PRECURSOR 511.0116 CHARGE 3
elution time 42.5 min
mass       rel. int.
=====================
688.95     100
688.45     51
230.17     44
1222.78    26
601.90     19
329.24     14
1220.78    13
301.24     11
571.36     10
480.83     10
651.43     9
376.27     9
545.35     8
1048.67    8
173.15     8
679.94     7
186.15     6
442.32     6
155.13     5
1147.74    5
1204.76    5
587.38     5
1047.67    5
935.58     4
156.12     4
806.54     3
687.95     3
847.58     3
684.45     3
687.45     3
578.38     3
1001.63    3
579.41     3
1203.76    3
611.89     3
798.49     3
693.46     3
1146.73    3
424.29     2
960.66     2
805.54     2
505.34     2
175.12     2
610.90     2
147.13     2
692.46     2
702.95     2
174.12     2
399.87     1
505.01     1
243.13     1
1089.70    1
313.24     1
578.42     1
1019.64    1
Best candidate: [TMT6plex]-VLELNK[TMT6plex]K[TMT6plex]
Probability correct: 0.99
Modified residues: a TMT 6/10/11-plex tag on the N-terminus, a TMT 6/10/11-plex tag on K6 and a TMT 6/10/11-plex tag on K7 | Molecular formula: C62[13C]12H130N13[15N]3O17 | Share of listed intensity explained: 33% | Bonds covered: 6 of 6 | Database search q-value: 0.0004 | Protein: Tyrosine-protein phosphatase non-receptor type 6 (Ptpn6, P81718) | Protein's organism: Rattus norvegicus | Neutral mass: 1530.013 Da | Stretches of unproven order: none
Assignments:
* 230.17 = intact tag
* 301.24 = a1
* 329.24 = b1
* 376.27 = y1
* 424.29 = y3 2+
* 442.32 = b2
* 480.83 = y4 2+
* 505.01 = parent-H2O 3+
* 505.34 = parent-NH3 3+
* 545.35 = y5 2+
* 571.36 = b3
* 578.38 = b6 2+
* 601.90 = y6 2+
* 684.45 = b4
* 798.49 = b5
* 847.58 = y3
* 960.66 = y4
* 1089.70 = y5

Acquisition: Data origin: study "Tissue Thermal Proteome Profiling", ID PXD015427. The material is from Rattus norvegicus. Cleavage enzyme: trypsin. Peptides were fragmented with HCD and the spectra were recorded on Q Exactive.